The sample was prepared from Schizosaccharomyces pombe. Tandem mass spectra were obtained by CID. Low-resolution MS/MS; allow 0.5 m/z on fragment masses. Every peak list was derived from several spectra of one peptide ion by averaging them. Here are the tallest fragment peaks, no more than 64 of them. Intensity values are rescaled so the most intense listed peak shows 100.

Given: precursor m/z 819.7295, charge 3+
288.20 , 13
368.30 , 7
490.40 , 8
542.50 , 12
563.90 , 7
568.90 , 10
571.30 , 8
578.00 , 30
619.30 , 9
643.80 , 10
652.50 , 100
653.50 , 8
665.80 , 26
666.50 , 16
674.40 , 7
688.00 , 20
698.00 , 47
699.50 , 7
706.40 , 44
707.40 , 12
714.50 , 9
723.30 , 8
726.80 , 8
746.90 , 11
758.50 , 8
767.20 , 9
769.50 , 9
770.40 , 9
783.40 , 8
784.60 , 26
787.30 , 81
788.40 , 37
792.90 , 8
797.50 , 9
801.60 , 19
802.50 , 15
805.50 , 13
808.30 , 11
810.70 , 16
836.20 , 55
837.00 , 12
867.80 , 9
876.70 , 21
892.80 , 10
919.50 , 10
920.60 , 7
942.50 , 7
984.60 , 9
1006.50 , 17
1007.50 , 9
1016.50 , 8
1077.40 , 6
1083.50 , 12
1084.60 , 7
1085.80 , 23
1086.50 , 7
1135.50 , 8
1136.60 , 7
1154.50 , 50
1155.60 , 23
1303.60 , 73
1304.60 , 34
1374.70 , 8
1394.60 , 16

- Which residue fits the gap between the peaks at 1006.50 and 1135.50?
  The residue mass of glutamate (E) is 129.04, which matches the gap of 129.00.

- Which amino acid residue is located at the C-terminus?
  R (arginine).

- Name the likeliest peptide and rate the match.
  TDKVDDIPQAAPAESNVSESDLR (confidence 0.99)

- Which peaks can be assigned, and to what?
  288.20	y2
490.40	y4
619.30	y5
706.40	y6
805.50	y7
919.50	y8
1006.50	y9
1135.50	y10
1303.60	y12
652.50	y12²⁺
1374.70	y13
688.00	y13²⁺
723.30	y14²⁺
836.20	y16²⁺
892.80	y17²⁺
674.40	b6
1083.50	b10
542.50	b10²⁺
1154.50	b11
578.00	b11²⁺
726.80	b14²⁺
876.70	b17²⁺
984.60	b19²⁺
1085.80	b21²⁺
714.50	y14-H2O²⁺
787.30	b7 or y15²⁺
707.40	y6 iso1
920.60	y8 iso1
1084.60	b10 iso1
1155.60	b11 iso1
1304.60	y12 iso1

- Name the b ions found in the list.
  b6, b10, b11, b14, b17, b19 and b21.

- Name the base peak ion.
  m/z 652.50 represents y12²⁺, namely the last 12 residues (PAESNVSESDLR), charge 2+.